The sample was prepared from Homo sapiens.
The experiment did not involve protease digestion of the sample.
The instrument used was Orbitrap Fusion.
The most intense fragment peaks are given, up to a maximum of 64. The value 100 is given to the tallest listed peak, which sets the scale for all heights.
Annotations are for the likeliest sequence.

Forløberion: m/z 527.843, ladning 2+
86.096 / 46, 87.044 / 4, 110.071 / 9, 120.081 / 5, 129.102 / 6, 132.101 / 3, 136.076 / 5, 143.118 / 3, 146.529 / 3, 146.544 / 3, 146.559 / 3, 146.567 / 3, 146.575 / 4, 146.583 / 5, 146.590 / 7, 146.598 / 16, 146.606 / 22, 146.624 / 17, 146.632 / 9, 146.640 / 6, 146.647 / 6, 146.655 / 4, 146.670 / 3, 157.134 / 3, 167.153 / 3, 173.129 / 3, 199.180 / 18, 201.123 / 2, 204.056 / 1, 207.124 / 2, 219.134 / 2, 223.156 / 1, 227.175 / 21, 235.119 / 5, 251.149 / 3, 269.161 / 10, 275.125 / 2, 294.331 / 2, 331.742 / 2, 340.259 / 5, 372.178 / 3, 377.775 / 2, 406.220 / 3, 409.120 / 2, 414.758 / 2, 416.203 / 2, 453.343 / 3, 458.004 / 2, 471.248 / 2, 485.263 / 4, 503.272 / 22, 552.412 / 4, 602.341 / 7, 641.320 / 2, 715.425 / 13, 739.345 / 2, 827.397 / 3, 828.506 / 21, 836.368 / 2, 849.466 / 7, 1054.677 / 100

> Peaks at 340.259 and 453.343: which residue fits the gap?
The gap comes to 113.084. The residue that fits is leucine or isoleucine (L/I), residue mass 113.084.

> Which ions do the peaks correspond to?
y1 +L (132.101), y2 +H (269.161), y3 +H (406.220), y4 +P (503.272), y5 +V (602.341), y6 +L (715.425), y7 +L (828.506), y7^2 (414.758), b2 +LL (227.175), b3 +L (340.259), b4 +L (453.343), b5 +V (552.412), y2-H2O (251.149), y4-H2O (485.263), a2 (199.180), p (1054.677), int PHH (372.178), int VPHH (471.248), Imm-L/I (86.096), Imm-H (110.071)

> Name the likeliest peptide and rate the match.
LLLLVPHHL
ID confidence: 0.99

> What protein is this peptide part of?
Reticulon-4 receptor-like 2 (RTN4RL2, Q86UN3), residues 412 to 420.

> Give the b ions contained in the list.
b2, b3, b4 and b5.

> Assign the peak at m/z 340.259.
Identity of m/z 340.259: b3 - the first 3 residues (LLL), charge 1+.